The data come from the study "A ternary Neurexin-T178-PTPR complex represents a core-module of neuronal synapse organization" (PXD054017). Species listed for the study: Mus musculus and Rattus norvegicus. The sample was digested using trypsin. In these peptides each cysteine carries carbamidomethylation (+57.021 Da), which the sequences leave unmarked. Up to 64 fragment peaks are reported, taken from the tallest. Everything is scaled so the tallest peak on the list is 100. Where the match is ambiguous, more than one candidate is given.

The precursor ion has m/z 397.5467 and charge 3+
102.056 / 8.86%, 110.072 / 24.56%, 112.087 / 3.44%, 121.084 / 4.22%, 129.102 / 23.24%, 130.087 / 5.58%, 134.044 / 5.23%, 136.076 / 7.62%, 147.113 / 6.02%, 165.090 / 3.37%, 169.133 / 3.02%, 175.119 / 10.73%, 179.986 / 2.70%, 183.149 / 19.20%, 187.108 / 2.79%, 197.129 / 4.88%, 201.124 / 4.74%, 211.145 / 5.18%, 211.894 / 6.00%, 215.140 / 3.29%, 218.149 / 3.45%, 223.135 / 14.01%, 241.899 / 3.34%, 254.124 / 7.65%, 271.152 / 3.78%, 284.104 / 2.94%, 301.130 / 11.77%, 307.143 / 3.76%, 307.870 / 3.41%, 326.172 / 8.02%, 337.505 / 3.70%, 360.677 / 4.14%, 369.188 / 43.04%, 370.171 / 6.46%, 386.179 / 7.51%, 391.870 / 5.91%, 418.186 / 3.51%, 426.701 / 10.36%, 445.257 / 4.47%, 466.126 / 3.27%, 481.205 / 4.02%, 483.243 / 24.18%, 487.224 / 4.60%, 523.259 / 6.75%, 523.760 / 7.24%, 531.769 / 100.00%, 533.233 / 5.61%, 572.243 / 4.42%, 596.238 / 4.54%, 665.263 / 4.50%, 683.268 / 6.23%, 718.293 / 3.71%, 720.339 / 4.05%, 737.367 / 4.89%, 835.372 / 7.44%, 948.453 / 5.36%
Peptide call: KPLDYENRR, very strong
Modified residues: none
Calculated monoisotopic mass: 1189.6204 Da
Error: -1.8 ppm
Explained intensity: 62%
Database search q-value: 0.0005
Measured neutral mass: 1189.618 Da
Residues whose order the peaks leave open: Y5-E6, N7-R8
What each peak is:
* 102.056 = E immonium
* 112.087 = R-NH3 immonium
* 136.076 = Y immonium
* 175.119 = y1
* 183.149 = internal-PL-CO
* 211.145 = internal-PL
* 223.135 = y3(2+)
* 271.152 = internal-NR
* 326.172 = internal-PLD
* 360.677 = y5-NH3(2+)
* 369.188 = y5(2+)
* 391.870 = precursor-NH3(3+)
* 418.186 = y6-NH3(2+)
* 426.701 = y6(2+)
* 445.257 = y3
* 483.243 = y7(2+)
* 523.259 = y8-NH3(2+)
* 523.760 = y8-NH3(2+)+i
* 531.769 = y8(2+)
* 720.339 = y5-NH3
* 737.367 = y5
* 835.372 = y6-NH3
* 948.453 = y7-NH3